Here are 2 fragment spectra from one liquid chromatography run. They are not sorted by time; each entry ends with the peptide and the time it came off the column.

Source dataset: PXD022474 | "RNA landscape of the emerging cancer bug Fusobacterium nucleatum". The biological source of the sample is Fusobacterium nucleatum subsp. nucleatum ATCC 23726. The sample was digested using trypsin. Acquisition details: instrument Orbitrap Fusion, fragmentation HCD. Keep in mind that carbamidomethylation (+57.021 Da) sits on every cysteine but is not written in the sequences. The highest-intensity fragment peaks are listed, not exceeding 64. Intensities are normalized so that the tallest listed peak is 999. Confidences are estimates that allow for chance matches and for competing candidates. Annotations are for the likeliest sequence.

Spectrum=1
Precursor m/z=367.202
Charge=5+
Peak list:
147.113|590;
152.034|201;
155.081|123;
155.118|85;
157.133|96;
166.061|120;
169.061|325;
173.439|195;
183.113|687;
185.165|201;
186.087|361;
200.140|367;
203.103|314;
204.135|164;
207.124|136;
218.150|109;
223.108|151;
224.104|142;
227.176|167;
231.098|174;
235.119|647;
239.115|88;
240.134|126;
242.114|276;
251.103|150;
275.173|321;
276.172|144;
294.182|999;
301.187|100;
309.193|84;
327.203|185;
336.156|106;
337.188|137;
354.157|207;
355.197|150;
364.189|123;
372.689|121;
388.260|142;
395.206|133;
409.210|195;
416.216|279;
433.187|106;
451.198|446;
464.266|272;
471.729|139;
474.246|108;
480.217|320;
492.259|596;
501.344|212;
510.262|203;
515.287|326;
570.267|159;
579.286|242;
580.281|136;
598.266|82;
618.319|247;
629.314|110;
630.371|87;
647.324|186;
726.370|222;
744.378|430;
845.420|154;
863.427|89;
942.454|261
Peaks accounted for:
147.113: y1
294.182: y2
409.210: y3
510.262: y4
647.324: y5
744.378: y6
372.689: y6++
618.319: y11++
186.087: b2
276.172: y2-H2O
629.314: y5-H2O
726.370: y6-H2O
863.427: y7-H2O
169.061: b2-NH3
224.104: internal PGS-H2O
242.114: internal PGS
355.197: internal PGSI
395.206: internal GSIH
451.198: internal PHTN[+0.9840]
492.259: internal PGSIH
598.266: internal PHTN[+0.9840]F
Best match: GQVLAKPGSIHPHTN[+0.9840]FK - 99%
Recorded at 20.8 min

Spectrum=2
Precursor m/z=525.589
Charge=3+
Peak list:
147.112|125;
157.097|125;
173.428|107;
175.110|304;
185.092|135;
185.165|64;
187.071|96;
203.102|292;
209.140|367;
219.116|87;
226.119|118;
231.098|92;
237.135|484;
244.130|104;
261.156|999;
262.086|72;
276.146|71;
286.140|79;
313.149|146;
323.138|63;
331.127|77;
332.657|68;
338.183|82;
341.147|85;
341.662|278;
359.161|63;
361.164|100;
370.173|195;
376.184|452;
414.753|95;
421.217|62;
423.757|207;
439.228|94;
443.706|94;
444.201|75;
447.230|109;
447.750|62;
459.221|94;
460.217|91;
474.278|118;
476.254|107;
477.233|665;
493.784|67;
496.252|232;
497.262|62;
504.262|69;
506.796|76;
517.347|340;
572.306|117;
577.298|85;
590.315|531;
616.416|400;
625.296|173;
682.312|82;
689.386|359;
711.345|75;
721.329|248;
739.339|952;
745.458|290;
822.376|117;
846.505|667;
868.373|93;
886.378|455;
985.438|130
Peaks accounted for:
147.112: y1
261.156: y2
376.184: y3
477.233: y4
590.315: y5
689.386: y6
447.230: y8++
237.135: b2
338.183: b3
439.228: b4
496.252: b5
625.296: b6
313.149: b6++
682.312: b7
341.662: b7++
739.339: b8
370.173: b8++
886.378: b9
985.438: b10
244.130: y2-NH3
359.161: y3-NH3
459.221: y4-H2O
572.306: y5-H2O
421.217: b4-H2O
332.657: b7-H2O++
721.329: b8-H2O
361.164: b8-H2O++
822.376: b9-CH4SO
868.373: b9-H2O
209.140: a2
711.345: a8
185.092: internal TT-H2O
187.071: internal GE
203.102: internal TT
262.086: internal GGM[+15.9949]
331.127: internal TN[+0.9840]N
Best match: HVTTGEGGM[+15.9949]VLTN[+0.9840]NK - 95%
Recorded at 18.6 min